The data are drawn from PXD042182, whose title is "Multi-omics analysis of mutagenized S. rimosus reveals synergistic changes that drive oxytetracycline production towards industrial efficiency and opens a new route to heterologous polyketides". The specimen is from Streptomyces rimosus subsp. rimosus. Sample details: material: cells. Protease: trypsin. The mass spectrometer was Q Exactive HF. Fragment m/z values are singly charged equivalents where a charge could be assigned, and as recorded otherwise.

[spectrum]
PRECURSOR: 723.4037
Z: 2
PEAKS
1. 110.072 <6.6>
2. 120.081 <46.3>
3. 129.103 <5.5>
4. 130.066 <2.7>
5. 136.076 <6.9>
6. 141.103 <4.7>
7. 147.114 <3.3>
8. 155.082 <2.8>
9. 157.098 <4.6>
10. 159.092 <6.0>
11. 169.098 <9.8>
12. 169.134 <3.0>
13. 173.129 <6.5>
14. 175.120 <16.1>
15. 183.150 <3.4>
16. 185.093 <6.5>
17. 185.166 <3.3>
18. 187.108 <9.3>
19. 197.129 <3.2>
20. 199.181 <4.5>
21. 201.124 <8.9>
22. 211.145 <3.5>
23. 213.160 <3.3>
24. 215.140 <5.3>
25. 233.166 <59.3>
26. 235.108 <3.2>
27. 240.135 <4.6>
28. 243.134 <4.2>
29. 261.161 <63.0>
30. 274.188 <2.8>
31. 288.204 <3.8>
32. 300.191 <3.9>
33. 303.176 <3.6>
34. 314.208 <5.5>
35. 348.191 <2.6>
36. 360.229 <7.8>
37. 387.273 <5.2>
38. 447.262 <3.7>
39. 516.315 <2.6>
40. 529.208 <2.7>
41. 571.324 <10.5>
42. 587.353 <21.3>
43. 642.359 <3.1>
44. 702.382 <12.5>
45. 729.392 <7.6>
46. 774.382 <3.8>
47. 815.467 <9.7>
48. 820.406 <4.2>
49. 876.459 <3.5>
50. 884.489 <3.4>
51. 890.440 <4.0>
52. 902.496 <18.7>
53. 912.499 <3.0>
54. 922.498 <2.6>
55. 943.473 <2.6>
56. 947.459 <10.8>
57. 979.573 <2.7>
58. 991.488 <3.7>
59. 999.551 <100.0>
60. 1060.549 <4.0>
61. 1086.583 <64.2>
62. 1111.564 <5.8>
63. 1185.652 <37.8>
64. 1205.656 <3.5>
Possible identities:
* FLVSPSLDAEVIR, 99%
Modifications: none
Molecular formula: C66H108N16O20
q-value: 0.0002
Residues whose order the peaks leave open: F1-L2
Assignments: {"y(1)+": 175.120, "y(2)+": 288.204, "y(3)+": 387.273, "y(4)+": 516.315, "y(5)+": 587.353, "y(6)+": 702.382, "y(7)+": 815.467, "y(8)+": 902.496, "y(9)+": 999.551, "y(10)+": 1086.583, "y(11)+": 1185.652, "b(2)+": 261.161, "b(3)+": 360.229, "b(4)+": 447.262, "y(8)-H2O+": 884.489, "a(2)+": 233.166, "internal SP-CO": 157.098, "internal VS-H2O": 169.098, "internal SL-CO": 173.129, "internal SP": 185.093, "internal LV-CO": 185.166, "internal VS": 187.108, "internal SL": 201.124, "internal LV": 213.160, "internal LVS": 300.191, "imm. F": 120.081}